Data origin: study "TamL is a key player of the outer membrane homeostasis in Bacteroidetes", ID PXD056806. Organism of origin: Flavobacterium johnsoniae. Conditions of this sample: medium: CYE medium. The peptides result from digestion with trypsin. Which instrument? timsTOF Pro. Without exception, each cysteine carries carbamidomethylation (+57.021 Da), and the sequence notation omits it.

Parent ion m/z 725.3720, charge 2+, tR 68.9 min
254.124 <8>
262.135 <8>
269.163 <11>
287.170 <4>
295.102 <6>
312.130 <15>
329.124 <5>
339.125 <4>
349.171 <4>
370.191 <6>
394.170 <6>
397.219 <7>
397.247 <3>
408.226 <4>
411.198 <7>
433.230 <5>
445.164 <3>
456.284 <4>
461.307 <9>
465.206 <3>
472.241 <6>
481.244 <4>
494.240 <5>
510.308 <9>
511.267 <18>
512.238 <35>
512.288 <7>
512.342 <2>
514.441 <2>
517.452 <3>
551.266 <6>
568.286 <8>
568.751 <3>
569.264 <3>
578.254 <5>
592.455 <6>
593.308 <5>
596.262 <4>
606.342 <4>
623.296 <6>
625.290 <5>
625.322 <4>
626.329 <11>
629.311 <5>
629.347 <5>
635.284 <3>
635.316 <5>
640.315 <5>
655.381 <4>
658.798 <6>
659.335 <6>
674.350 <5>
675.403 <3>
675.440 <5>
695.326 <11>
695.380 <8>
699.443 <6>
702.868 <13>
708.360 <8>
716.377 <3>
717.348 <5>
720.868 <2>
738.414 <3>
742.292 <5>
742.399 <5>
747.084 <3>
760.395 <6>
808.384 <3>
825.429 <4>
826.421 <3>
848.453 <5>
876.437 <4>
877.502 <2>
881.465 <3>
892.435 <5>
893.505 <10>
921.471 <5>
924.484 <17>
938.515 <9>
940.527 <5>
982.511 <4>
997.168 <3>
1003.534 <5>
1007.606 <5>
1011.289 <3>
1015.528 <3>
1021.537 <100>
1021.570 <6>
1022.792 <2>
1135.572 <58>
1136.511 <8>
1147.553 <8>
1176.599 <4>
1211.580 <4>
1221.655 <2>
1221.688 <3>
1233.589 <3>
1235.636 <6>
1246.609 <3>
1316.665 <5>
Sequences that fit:
#1 GSAVNPWLIYSDK (confident)
Precursor mass error: -0.4 ppm | Backbone bonds with an ion: 8 of 12 | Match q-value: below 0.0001
Marked peaks:
ion	m/z
y2 +DK	262.135
y3 +S	349.171
y4 +Y	512.238
y5 +I	625.322
y6 +L	738.414
y7 +W	924.484
y8 +P	1021.537
y8 2+	511.267
y9 +N	1135.572
y9 2+	568.286
b8	825.429
b9 +I	938.515
y8-H2O	1003.534
b5-H2O	411.198
b7-NH3	695.326
b8-NH3	808.384
b9-NH3	921.471
precursor-H2O 2+	716.377
PWLI internal	510.308